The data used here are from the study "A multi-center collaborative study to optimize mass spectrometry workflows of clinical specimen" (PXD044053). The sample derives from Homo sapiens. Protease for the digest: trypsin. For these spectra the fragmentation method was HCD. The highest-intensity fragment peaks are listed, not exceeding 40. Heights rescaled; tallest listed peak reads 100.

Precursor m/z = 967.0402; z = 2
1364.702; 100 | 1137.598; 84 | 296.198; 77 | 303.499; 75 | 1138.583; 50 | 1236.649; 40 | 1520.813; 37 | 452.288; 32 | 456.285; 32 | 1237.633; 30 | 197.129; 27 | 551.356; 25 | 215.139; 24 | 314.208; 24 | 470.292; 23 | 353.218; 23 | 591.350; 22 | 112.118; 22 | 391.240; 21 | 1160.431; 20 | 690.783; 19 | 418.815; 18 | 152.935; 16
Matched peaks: y3 +LMK 391.240, y5 +SI 591.350, y11 1137.598, y12 +V 1236.649, y14 +GA 1364.702, y16 +GV 1520.813, b2 +IT 215.139, b3 +V 314.208, b5 +VG 470.292, b2-H2O 197.129, b3-H2O 296.198, b5-H2O 452.288, b6-H2O 551.356
Candidate: ITVVGVGAVGMACAISILMK
Match confidence: highly likely
PTMs: none; Monoisotopic mass: 1932.0610 Da; Precursor mass error: +2.5 ppm; Matched intensity: 64%; Species: Homo sapiens